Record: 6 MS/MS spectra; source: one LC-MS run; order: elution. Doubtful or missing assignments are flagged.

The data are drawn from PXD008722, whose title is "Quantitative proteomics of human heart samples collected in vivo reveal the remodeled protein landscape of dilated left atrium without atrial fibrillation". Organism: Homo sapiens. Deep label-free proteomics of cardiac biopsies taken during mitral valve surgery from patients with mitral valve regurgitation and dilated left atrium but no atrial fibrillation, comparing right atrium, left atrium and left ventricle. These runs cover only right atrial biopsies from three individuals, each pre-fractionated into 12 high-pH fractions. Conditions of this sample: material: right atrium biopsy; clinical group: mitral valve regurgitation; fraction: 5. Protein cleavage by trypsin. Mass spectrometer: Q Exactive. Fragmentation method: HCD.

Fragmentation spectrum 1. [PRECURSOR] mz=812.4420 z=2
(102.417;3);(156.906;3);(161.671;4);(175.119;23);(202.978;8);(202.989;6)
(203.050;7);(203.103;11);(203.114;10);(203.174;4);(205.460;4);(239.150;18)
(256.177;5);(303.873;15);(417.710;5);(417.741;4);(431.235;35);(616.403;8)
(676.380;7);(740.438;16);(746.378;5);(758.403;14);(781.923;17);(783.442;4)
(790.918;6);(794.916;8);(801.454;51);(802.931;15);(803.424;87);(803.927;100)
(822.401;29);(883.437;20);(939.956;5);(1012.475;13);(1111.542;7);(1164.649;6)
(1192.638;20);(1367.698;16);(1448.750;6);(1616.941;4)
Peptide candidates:
1) VRQKVEHSVEGAQR via the M+1 peak	near certain
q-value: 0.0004
Organism: Homo sapiens
Peak identities: {"y1": 175.119, "y4": 431.235, "y7": 746.378, "y8": 883.437, "y9": 1012.475, "y10": 1111.542, "y12": 1367.698, "b2": 256.177, "b6": 740.438, "b10": 1192.638, "b13": 1448.750, "b2-NH3": 239.150, "a10": 1164.649, "parent-H2O^2+": 802.931, "parent-NH3^2+": 803.424, "parent-NH3^2+ isotope": 803.927}

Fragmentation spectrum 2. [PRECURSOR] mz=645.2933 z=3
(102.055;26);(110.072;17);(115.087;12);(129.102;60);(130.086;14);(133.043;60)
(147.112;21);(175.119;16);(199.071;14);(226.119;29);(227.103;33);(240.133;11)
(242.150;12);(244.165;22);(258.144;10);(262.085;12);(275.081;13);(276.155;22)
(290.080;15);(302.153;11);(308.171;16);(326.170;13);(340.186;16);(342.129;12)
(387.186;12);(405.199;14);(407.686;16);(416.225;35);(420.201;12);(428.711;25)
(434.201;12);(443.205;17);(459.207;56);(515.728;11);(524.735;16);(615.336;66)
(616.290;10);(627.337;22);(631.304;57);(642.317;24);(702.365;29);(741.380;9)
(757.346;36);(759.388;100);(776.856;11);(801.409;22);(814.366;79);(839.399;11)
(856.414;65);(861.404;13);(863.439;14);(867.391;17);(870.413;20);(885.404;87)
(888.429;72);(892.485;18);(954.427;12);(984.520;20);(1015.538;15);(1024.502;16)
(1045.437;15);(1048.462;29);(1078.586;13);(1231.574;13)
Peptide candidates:
1) TRGTPEDGAC[Carbamidomethyl]EGSPLEEK via the M+1 peak	near certain
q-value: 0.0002
Organism: Homo sapiens
Peak identities: {"y1": 147.112, "y2": 276.155, "y3": 405.199, "y5": 615.336, "y5^2+": 308.171, "y6": 702.365, "y7": 759.388, "y8": 888.429, "y9": 1048.462, "y9^2+": 524.735, "b4": 416.225, "b6": 642.317, "b7": 757.346, "b8": 814.366, "b8^2+": 407.686, "b9": 885.404, "b9^2+": 443.205, "b10": 1045.437, "y1-H2O": 129.102, "y1-NH3": 130.086, "y2-H2O": 258.144, "y3-H2O": 387.186, "y7-H2O": 741.380, "y8-H2O": 870.413, "y9-H2O^2+": 515.728, "b9-H2O": 867.391, "b9-H2O^2+": 434.201, "internal-PE": 227.103, "internal-C[Carbamidomethyl]E-CO": 262.085, "internal-C[Carbamidomethyl]E": 290.080, "internal-PLE": 340.186, "internal-PED": 342.129, "immonium E": 102.055, "immonium C(cam)": 133.043}

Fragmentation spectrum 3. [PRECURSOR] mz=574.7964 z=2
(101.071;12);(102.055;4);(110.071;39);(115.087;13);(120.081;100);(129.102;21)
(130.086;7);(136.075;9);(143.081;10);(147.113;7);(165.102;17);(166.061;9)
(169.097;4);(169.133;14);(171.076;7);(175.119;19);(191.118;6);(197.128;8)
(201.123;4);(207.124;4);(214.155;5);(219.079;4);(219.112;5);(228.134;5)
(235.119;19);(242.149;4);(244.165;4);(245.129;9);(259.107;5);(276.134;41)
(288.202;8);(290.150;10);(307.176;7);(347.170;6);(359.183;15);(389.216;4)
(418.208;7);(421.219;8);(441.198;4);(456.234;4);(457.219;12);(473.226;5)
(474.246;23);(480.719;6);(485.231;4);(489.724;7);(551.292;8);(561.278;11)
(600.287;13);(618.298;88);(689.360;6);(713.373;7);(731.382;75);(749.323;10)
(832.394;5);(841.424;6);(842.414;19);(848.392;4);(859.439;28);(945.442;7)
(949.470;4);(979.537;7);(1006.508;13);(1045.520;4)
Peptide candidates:
1) AAFQLGSPW[Oxidation]R	likely
2) AAFQLGSP[Oxidation]WR	long shot
Peak identities, taking the likeliest candidate: {"y1": 175.119, "y3": 474.246, "y4": 561.278, "y5": 618.298, "y6": 731.382, "y7": 859.439, "y8": 1006.508, "b2": 143.081, "b3": 290.150, "b4": 418.208, "y2-H2O": 359.183, "y3-H2O": 456.234, "y3-NH3": 457.219, "y5-H2O": 600.287, "y6-H2O": 713.373, "y7-H2O": 841.424, "y7-NH3": 842.414, "y7-H2O^2+": 421.219, "a2": 115.087, "internal-AF-CO": 191.118, "internal-QL-CO": 214.155, "internal-AF": 219.112, "internal-QL": 242.149, "internal-FQ": 276.134, "internal-AFQ": 347.170, "internal-FQL": 389.216, "immonium Q": 101.071, "immonium F": 120.081}

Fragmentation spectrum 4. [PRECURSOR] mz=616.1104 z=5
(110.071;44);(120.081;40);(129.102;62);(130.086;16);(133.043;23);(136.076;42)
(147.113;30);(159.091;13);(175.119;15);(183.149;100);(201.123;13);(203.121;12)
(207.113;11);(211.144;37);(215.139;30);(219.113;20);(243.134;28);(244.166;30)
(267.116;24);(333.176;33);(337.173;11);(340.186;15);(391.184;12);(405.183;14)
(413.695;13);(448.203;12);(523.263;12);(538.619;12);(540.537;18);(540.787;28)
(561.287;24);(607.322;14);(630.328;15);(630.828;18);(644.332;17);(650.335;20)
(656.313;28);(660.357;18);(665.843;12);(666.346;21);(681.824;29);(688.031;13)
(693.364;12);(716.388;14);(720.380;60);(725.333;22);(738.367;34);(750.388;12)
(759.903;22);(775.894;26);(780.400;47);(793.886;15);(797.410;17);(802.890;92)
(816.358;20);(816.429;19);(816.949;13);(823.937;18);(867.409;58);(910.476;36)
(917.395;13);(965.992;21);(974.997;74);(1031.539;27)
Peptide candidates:
1) VAHSFNC[Carbamidomethyl]TPIEGMLSHQLKQHVIDGEK via the M+1 peak	near certain
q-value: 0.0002
Organism: Homo sapiens
Peak identities: {"y1": 147.113, "y3": 333.176, "y4": 448.203, "y5": 561.287, "y6": 660.357, "y7": 797.410, "y12^2+": 716.388, "y13^2+": 759.903, "y16^2+": 910.476, "y16^3+": 607.322, "y17^2+": 974.997, "y17^3+": 650.335, "y18^2+": 1031.539, "y18^3+": 688.031, "y19^3+": 720.380, "b6": 656.313, "b8": 917.395, "y1-H2O": 129.102, "y1-NH3": 130.086, "y17-H2O^2+": 965.992, "internal-PIE": 340.186, "immonium H": 110.071, "immonium F": 120.081, "immonium C(cam)": 133.043}

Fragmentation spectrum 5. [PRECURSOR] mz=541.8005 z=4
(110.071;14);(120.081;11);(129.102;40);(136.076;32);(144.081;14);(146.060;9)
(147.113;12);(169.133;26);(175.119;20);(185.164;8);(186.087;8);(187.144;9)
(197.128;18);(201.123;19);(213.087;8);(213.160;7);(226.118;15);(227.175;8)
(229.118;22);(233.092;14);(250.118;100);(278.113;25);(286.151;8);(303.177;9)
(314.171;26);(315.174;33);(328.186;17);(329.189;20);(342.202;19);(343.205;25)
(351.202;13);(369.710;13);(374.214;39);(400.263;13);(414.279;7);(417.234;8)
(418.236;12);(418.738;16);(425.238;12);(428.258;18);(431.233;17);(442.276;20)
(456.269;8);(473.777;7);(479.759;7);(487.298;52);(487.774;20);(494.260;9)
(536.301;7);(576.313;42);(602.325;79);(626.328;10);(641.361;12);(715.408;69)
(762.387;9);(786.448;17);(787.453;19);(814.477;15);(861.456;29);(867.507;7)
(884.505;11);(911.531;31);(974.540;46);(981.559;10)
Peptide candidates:
1) NYPEGHKAAAVLPVLDLAQR via the M+2 peak	very likely
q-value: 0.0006
Organism: Homo sapiens
Peak identities: {"y1": 175.119, "y2": 303.177, "y3": 374.214, "y4": 487.298, "y5": 602.325, "y6": 715.408, "y7": 814.477, "y8": 911.531, "y8^2+": 456.269, "b2": 278.113, "b12^2+": 626.328, "y2-NH3": 286.151, "a2": 250.118, "internal-VLD": 328.186, "internal-LDL": 342.202, "internal-PVLD": 425.238, "immonium H": 110.071, "immonium Y": 136.076}

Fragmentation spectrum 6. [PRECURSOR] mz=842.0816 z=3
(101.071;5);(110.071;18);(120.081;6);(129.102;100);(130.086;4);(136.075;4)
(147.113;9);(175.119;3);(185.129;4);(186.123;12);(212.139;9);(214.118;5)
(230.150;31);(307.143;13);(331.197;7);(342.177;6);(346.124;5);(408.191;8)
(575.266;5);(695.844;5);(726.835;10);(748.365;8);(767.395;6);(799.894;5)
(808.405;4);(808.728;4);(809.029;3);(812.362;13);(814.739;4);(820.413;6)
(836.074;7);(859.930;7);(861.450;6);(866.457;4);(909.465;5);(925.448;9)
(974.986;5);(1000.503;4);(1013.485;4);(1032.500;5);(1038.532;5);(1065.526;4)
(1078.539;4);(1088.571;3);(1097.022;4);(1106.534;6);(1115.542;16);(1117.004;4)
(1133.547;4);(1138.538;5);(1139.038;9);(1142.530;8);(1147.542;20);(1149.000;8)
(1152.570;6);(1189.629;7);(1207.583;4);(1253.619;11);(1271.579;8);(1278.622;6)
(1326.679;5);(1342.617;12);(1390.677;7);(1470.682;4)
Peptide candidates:
1) TKTEDMVSQLHTNLLGSM[Oxidation]LTC[Carbamidomethyl]K via the M+1 peak	near certain
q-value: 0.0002
Organism: Homo sapiens
Peak identities: {"y1": 147.113, "y2": 307.143, "y3": 408.191, "y7": 812.362, "y8": 925.448, "y9": 1038.532, "y10": 1152.570, "y11": 1253.619, "y12": 1390.677, "y12^2+": 695.844, "y15^2+": 859.930, "y16^2+": 909.465, "y17^2+": 974.986, "y18^2+": 1032.500, "y19^2+": 1097.022, "y20^2+": 1147.542, "b2": 230.150, "b3": 331.197, "b5": 575.266, "b10": 1133.547, "b14^2+": 799.894, "y1-H2O": 129.102, "y1-NH3": 130.086, "y7-CH4SO": 748.365, "y8-CH4SO": 861.450, "y10-CH4SO": 1088.571, "y11-CH4SO": 1189.629, "y12-CH4SO": 1326.679, "y18-CH4SO^2+": 1000.503, "y20-H2O^2+": 1138.538, "y20-NH3^2+": 1139.038, "b2-H2O": 212.139, "b10-H2O": 1115.542, "parent-CH4SO^3+": 820.413, "parent-NH3^3+": 836.074, "internal-TED": 346.124, "immonium Q": 101.071, "immonium H": 110.071}